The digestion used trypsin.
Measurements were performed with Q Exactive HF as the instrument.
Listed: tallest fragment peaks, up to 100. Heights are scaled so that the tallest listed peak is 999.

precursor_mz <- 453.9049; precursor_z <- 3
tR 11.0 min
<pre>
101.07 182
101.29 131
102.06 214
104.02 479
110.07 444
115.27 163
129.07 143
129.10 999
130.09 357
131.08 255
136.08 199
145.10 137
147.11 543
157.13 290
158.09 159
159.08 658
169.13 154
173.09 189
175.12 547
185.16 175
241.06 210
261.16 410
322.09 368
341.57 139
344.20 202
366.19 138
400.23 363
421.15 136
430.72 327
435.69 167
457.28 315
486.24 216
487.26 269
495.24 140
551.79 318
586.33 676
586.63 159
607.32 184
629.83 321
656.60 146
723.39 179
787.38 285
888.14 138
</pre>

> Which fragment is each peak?
147.11: y1
261.16: y2
131.08: y2++
457.28: y4
723.39: y6
430.72: y7++
495.24: y8++
551.79: y9++
629.83: y11++
159.08: b2
129.10: y1-H2O
130.09: y1-NH3
486.24: y8-H2O++
102.06: Imm-E
110.07: Imm-H

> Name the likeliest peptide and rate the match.
TGVIEHEHPVNK
Conf.: high

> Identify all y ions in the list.
y1, y2, y4, y6, y7, y8, y9 and y11.

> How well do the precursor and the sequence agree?
Calc. m/z 453.9054, error -1.0 ppm.